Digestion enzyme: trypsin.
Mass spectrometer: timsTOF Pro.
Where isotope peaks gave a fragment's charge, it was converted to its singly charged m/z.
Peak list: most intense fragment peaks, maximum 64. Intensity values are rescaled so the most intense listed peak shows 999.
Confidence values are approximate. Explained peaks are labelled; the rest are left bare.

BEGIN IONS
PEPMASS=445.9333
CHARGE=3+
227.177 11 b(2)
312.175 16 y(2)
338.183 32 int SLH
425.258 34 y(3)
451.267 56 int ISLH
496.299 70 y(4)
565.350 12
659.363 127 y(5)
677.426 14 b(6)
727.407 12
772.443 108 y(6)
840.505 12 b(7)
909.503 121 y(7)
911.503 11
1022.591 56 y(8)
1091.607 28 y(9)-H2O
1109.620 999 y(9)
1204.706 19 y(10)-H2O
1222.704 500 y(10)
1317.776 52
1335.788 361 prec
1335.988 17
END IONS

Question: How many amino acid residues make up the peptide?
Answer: Its length is 11 residues.

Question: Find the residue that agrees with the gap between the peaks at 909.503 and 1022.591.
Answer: Here the gap is 113.088, a match for leucine or isoleucine (L/I) with its residue mass of 113.084.

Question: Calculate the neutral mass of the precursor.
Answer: The neutral mass is 1334.778 Da, from (m/z − 1.00728) × 3.

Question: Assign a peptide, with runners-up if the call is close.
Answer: LISLHIYALHR [0.99]